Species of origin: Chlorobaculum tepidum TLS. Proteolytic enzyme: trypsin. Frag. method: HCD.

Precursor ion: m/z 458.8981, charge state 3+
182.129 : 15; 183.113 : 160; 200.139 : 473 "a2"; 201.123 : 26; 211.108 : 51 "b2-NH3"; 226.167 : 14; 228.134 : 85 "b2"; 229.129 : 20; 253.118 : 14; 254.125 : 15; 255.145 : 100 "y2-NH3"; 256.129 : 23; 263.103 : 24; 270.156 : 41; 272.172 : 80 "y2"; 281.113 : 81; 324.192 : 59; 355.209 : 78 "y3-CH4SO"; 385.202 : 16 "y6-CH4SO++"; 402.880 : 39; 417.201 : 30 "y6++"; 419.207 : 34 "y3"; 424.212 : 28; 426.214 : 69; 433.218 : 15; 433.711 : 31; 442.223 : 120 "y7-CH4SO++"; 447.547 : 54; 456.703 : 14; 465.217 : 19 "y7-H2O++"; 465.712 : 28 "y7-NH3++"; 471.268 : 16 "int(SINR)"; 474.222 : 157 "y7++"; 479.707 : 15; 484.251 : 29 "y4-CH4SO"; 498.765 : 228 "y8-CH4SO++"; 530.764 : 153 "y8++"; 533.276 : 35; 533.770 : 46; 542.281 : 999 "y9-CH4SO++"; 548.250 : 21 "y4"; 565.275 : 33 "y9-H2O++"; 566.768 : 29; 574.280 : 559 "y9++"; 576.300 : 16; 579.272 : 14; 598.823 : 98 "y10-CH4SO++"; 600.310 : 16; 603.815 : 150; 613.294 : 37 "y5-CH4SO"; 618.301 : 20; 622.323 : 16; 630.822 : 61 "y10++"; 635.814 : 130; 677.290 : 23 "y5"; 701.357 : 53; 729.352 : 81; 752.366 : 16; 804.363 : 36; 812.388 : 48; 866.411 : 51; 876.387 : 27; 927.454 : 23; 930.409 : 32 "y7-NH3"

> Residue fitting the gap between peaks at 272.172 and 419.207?
The separation is 147.035, consistent with methionine (M) with oxidation at residue mass 147.035.

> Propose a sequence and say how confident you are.
NLSINREEM(+15.99)PR [99%]

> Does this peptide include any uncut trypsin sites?
Count: 1. Location: after R6.

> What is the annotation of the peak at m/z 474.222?
m/z 474.222 is assigned as y7++, that is, the last 7 residues (NREEMPR), charge 2+.